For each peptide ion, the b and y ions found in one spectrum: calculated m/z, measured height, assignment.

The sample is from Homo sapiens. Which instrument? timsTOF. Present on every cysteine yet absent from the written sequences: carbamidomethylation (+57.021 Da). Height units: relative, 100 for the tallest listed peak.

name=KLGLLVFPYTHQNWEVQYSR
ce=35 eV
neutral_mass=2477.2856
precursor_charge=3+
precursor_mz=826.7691
Mass	Height	annotation
242.186	70.0	b2
412.292	47.1	b4
425.214	33.6	y3
553.273	45.7	y4
605.286	100.0	y9++
624.444	48.6	b6
652.341	39.3	y5
673.815	48.6	y10++
699.401	66.4	b12++
724.339	50.7	y11++
756.422	83.6	b13++
771.513	63.6	b7
781.384	17.1	y6
854.397	37.9	y13++
927.932	43.6	y14++
967.463	52.1	y7
1034.008	70.7	y16++
1081.506	35.7	y8
1119.061	83.6	y18++
1175.603	43.6	y19++
$$$$

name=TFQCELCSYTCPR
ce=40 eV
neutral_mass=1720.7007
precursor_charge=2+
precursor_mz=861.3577
Mass	Height	annotation
249.123	50.7	b2
272.172	93.7	y2
377.182	52.1	b3
432.202	49.3	y3
533.250	81.7	y4
666.255	40.1	b5
696.313	23.9	y5
779.339	92.2	b6
783.345	100.0	y6
939.370	8.5	b7
943.376	78.9	y7
1026.402	38.0	b8
1056.460	52.1	y8
1185.503	17.6	y9
1290.513	27.5	b10
1345.533	20.4	y10
$$$$

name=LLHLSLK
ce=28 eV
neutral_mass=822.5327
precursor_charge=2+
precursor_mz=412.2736
Mass	Height	annotation
260.197	27.8	y2
347.229	34.7	y3
364.234	100.0	b3
460.313	37.5	y4
477.318	38.2	b4
564.350	29.9	b5
597.372	91.0	y5
710.456	29.9	y6
$$$$

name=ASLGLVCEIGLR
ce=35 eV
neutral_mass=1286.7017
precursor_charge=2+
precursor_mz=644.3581
Mass	Height	annotation
329.182	31.1	b4
345.224	26.7	y3
442.266	100.0	b5
458.309	21.7	y4
587.351	26.7	y5
701.365	13.0	b7
747.382	46.6	y6
830.408	43.5	b8
846.450	55.3	y7
959.534	62.7	y8
1016.556	14.9	y9
1113.597	45.3	b11
1129.640	38.5	y10
$$$$

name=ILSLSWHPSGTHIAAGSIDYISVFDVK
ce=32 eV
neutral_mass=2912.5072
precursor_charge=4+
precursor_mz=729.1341
Mass	Height	annotation
246.181	38.8	y2
404.234	63.7	y7++
427.292	38.8	b4
485.766	57.3	y8++
508.277	32.5	y4
607.345	83.4	y5
658.841	64.4	b12++
694.377	100.0	y6
715.383	45.2	b13++
750.902	55.4	b14++
807.461	72.0	y7
837.462	37.6	b7
858.447	28.0	b17++
970.524	22.3	y8
972.502	61.8	b19++
1054.034	70.7	b20++
1085.551	45.8	y9
$$$$

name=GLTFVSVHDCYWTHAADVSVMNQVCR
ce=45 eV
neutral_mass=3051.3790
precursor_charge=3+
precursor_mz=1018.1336
Mass	Height	annotation
434.218	57.7	y3
676.320	18.0	y5
807.360	39.6	y6
852.385	69.4	b14++
887.412	69.4	y15++
956.484	100.0	b9
980.936	53.2	b17++
993.460	57.7	y8
1092.529	19.8	y9
1175.001	73.9	y19++
1278.593	27.0	y11
$$$$

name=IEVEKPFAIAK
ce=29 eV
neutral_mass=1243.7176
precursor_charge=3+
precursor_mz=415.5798
Mass	Height	annotation
331.234	59.9	y3
342.202	21.4	b3
402.271	41.1	y4
501.803	41.7	y9++
549.340	25.0	y5
646.392	100.0	y6
774.487	49.5	y7
903.530	60.4	y8
$$$$